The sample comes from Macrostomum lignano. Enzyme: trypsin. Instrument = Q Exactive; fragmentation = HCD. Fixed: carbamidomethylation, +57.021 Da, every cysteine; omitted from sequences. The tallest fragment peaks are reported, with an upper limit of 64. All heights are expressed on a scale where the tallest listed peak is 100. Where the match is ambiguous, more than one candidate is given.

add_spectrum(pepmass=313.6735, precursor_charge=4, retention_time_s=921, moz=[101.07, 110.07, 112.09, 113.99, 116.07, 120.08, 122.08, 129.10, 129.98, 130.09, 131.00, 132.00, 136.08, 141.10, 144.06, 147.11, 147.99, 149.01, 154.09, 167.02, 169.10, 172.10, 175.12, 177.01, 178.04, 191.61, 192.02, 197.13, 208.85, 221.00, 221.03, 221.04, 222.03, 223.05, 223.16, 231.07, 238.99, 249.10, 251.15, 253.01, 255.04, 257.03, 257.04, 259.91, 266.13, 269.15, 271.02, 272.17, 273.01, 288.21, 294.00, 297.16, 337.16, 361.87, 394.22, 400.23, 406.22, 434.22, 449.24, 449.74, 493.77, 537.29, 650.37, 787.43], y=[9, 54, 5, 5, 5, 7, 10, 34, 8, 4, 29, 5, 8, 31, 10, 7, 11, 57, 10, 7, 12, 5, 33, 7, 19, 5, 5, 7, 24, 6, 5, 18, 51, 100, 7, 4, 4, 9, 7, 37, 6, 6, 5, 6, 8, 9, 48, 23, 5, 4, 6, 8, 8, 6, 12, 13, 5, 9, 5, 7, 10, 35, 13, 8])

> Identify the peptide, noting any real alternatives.
APPAQHIHQPR (0.99)

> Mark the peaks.
101.07 -> imm(Q), 110.07 -> imm(H), 112.09 -> imm(R-NH3), 141.10 -> a2, 169.10 -> b2, 175.12 -> y1, 269.15 -> y4 2+, 272.17 -> y2, 297.16 -> PAQ internal, 337.16 -> AQH internal, 361.87 -> y9 3+, 394.22 -> y6 2+, 400.23 -> y3, 434.22 -> PAQH internal, 449.74 -> y7-NH3 2+, 493.77 -> y8 2+, 537.29 -> y4, 650.37 -> y5, 787.43 -> y6